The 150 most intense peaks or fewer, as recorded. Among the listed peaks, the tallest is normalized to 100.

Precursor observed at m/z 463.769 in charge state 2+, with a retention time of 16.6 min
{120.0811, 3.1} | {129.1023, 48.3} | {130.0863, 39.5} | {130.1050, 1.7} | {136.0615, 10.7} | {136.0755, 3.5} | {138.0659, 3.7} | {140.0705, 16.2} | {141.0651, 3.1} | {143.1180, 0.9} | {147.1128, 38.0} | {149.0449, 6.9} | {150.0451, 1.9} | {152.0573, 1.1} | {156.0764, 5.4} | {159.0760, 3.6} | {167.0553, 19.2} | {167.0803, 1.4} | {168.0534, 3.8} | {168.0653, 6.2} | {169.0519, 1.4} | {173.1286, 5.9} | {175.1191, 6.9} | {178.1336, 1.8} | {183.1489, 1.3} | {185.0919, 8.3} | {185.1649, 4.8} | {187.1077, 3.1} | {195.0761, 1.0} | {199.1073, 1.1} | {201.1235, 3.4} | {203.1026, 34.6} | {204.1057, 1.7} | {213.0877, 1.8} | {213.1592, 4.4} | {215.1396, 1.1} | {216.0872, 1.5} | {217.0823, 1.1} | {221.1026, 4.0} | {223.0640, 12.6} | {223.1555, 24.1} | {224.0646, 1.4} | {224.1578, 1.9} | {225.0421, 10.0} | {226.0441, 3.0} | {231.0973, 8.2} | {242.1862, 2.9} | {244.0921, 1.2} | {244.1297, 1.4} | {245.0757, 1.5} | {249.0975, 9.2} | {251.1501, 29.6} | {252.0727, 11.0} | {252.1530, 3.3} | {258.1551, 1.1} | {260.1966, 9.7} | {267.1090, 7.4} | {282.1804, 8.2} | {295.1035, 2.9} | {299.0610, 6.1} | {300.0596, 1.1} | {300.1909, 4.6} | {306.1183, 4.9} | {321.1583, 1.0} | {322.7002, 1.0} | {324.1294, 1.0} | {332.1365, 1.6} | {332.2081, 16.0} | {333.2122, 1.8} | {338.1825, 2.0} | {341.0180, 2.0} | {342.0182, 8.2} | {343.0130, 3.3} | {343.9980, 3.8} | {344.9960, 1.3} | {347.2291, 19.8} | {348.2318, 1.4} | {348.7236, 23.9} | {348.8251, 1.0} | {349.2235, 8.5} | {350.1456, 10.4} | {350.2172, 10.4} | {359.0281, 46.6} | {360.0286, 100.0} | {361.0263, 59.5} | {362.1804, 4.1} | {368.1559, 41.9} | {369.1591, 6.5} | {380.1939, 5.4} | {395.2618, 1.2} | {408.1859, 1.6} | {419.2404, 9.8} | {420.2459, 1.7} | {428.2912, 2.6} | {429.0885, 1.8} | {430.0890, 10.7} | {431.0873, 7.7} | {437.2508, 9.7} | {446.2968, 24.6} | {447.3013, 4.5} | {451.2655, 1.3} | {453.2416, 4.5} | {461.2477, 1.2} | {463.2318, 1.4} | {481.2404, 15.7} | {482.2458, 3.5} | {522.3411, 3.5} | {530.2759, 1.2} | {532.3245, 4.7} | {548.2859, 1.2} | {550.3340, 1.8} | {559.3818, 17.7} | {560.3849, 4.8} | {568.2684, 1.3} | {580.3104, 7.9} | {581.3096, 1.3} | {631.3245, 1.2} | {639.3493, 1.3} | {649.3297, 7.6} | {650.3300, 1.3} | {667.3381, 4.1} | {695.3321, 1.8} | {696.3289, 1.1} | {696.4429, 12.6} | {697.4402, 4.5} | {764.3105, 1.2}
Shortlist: {"TEHIVSLK": 0.99}
Formula: C41H71N11O13
Calculated monoisotopic mass: 925.5233 Da
Backbone bonds with an ion: 6 of 7
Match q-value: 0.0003
Protein: 60S ribosomal protein L21-A (AA0117_g11844, A0A177E366)
Observed mass: 925.523 Da
Interpreted peaks: 129.1023 y1-H2O, 130.0863 y1-NH3, 130.1050 y1-H2O 13C, 147.1128 y1, 203.1026 a2, 204.1057 a2 13C, 213.0877 b2-H2O, 215.1396 y4-NH3++, 231.0973 b2, 242.1862 y2-H2O, 260.1966 y2, 282.1804 internal IVS-H2O, 300.1909 internal IVS, 347.2291 y3, 348.2318 y3 13C, 348.7236 y6++, 349.2235 y6++ 13C, 350.1456 b3-H2O, 350.2172 internal HIV, 362.1804 internal EHI-H2O, 368.1559 b3, 369.1591 b3 13C, 380.1939 internal EHI, 428.2912 y4-H2O, 437.2508 internal HIVS, 446.2968 y4, 447.3013 y4 13C, 481.2404 b4, 482.2458 b4 13C, 559.3818 y5, 560.3849 y5 13C, 580.3104 b5, 581.3096 b5 13C, 639.3493 a6, 649.3297 b6-H2O, 650.3300 b6-H2O 13C, 667.3381 b6, 696.4429 y6, 697.4402 y6 13C

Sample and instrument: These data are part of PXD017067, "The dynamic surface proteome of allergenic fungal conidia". Sample conditions: organism: Alternaria alternata; material: resting conidia. Peptides were generated by digestion with trypsin. Source instrument: Q Exactive.